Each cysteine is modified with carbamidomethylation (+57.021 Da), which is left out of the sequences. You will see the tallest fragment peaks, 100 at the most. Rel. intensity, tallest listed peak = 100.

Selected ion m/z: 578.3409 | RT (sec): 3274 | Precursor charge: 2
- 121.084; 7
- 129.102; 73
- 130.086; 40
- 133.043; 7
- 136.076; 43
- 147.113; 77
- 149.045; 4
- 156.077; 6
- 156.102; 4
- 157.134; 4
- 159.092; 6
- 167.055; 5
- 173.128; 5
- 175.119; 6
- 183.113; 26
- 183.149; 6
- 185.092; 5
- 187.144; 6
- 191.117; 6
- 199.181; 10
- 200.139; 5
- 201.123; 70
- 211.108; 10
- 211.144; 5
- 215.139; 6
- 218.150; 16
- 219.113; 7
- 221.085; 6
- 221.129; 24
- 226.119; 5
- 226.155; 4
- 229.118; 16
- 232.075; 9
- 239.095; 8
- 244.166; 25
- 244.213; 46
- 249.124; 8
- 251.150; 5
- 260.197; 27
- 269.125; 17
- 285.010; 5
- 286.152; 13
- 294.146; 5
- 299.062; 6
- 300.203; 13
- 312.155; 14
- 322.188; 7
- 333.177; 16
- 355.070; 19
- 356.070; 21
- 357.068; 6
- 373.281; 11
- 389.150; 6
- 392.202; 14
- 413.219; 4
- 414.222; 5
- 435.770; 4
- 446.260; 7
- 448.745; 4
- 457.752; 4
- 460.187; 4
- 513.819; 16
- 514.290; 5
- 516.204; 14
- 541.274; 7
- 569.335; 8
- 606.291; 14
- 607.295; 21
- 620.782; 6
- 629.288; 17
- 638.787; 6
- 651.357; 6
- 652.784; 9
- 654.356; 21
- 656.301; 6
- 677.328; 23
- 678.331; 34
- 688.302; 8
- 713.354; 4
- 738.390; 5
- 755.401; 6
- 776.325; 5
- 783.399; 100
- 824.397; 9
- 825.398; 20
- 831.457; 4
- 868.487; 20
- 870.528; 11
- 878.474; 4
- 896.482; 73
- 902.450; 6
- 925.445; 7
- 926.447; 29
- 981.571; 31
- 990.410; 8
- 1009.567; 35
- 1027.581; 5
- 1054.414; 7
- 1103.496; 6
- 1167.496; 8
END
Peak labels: 147.113 y1 +K; 260.197 y2 +L; 373.281 y3 +L; 870.528 y8; 435.770 y8(2+); 513.819 y9(2+) +R; 286.152 b2 +ER; 541.274 b5 +PSA; 654.356 b6 +L; 783.399 b7 +E; 392.202 b7(2+); 896.482 b8 +L; 448.745 b8(2+); 1009.567 b9 +L; 129.102 y1-H2O; 130.086 y1-NH3; 269.125 b2-NH3; 878.474 b8-H2O; 755.401 a7; 868.487 a8; 981.571 a9; 569.335 p-H2O(2+)
First choice: ERPSALELLK, probability 99%
Formula: C51H90N14O16 | Calculated monoisotopic mass: 1154.6659 Da | Cleavages seen: 7 of 9 | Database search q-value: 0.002 | Source protein: non-specific serine/threonine protein kinase (EHI_156670, C4MB14) | Protein's organism: Entamoeba histolytica | Order not shown by the fragments: P3-A5
Probable second peptide in the scan: ERDDLM(ox)YDLHALPK (3+), giving 244.166 y2; 516.204 b4; 629.288 b5; 776.325 b6; 1054.414 b8; 1167.496 b9

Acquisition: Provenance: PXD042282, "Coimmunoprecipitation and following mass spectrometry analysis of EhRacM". Species: Entamoeba histolytica HM-1:IMSS. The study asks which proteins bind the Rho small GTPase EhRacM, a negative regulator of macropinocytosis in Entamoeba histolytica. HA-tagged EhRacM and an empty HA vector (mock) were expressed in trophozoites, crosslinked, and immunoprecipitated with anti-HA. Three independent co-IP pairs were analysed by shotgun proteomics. Sample conditions: strain: HM-1:IMSS; material: trophozoites; genotype: HA-EhRacM overexpression; treatment: DSP crosslinking; medium: BIS medium; extract: anti-HA co-immunoprecipitation eluate. The enzyme used for digestion was trypsin. Instrument: Orbitrap Fusion Lumos.